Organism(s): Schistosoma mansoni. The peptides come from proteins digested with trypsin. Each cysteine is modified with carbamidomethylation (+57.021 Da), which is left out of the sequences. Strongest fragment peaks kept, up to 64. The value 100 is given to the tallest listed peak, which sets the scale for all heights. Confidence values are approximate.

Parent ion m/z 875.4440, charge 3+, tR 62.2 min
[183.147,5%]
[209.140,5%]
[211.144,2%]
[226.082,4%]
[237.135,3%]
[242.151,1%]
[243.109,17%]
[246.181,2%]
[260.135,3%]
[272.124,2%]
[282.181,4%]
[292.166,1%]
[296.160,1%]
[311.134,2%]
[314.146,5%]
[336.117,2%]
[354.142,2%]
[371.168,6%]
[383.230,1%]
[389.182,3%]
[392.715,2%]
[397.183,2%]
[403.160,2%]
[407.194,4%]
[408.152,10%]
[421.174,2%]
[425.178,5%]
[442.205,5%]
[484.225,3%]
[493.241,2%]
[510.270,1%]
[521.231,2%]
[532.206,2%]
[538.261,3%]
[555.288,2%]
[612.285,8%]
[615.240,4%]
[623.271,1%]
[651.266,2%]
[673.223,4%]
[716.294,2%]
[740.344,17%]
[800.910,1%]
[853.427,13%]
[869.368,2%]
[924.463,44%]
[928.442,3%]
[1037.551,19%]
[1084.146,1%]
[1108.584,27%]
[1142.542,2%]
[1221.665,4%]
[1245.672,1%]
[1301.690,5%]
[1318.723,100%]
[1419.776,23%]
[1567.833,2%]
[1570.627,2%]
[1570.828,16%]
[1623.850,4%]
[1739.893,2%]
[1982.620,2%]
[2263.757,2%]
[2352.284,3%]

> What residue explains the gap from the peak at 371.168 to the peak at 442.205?
The step is 71.037; alanine (A) has residue mass 71.037 and matches it.

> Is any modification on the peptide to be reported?
Nope.

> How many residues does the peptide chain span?
25 residues long.

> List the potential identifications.
GANQALTTEDGFTPLAIALQQGHDR - 0.99

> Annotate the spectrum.
211.144 internal PL, 226.082 b3-NH3, 242.151 internal LQ, 243.109 b3, 282.181 internal PLA, 314.146 internal ANQ, 354.142 b4-NH3, 371.168 b4, 383.230 internal TPLA, 421.174 internal DGFT, 425.178 b5-NH3, 442.205 b5, 484.225 y4, 510.270 y9-H2O++, 538.261 b6-NH3, 555.288 b6, 612.285 y5, 740.344 y6, 853.427 y7, 924.463 y8, 1037.551 y9, 1108.584 y10, 1221.665 y11, 1301.690 y12-NH3, 1318.723 y12, 1419.776 y13, 1623.850 y15